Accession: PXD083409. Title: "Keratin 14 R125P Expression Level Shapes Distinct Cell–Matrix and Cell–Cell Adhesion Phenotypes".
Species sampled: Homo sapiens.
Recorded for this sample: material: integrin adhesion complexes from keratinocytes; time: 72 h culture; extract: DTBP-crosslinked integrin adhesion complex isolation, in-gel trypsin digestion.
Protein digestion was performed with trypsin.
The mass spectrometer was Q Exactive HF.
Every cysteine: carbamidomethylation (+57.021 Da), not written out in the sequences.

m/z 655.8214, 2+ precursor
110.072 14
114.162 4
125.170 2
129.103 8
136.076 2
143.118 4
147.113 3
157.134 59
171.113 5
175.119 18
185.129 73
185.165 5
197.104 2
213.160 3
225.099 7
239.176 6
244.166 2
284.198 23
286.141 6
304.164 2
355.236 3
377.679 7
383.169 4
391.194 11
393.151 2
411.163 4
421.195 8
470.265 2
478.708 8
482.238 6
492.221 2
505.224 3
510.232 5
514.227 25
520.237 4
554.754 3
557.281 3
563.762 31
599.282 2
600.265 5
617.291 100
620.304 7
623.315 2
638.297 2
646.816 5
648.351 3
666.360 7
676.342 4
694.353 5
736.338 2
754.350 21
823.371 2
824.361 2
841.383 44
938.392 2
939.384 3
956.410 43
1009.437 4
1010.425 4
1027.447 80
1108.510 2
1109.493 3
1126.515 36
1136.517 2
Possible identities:
  ALVADSHPESER - 0.99
Source protein: Spectrin beta chain, non-erythrocytic 1 (SPTBN1, Q01082); Position in protein: 1657-1668; Species: Homo sapiens; Precursor neutral mass: 1309.628 Da; Residues the ladder does not order: none
Matched peaks:
* 110.072 = imm. H
* 143.118 = internal VA-CO
* 157.134 = a2
* 171.113 = internal VA
* 175.119 = y1
* 185.129 = b2
* 185.165 = internal LV-CO
* 197.104 = internal SH-CO
* 213.160 = internal LV
* 225.099 = internal SH
* 284.198 = b3
* 286.141 = internal VAD
* 304.164 = y2
* 355.236 = b4
* 377.679 = y6^2
* 391.194 = y3
* 411.163 = internal ADSH
* 421.195 = y7^2
* 470.265 = b5
* 478.708 = y8^2
* 505.224 = y9-H2O^2
* 514.227 = y9^2
* 520.237 = y4
* 554.754 = y10-H2O^2
* 563.762 = y10^2
* 599.282 = y5-H2O
* 600.265 = y5-NH3
* 617.291 = y5
* 620.304 = y11^2
* 646.816 = prec-H2O^2
* 666.360 = a7
* 676.342 = b7-H2O
* 694.353 = b7
* 736.338 = y6-H2O
* 754.350 = y6
* 823.371 = y7-H2O
* 824.361 = y7-NH3
* 841.383 = y7
* 938.392 = y8-H2O
* 939.384 = y8-NH3
* 956.410 = y8
* 1009.437 = y9-H2O
* 1010.425 = y9-NH3
* 1027.447 = y9
* 1108.510 = y10-H2O
* 1109.493 = y10-NH3
* 1126.515 = y10
* 1136.517 = b11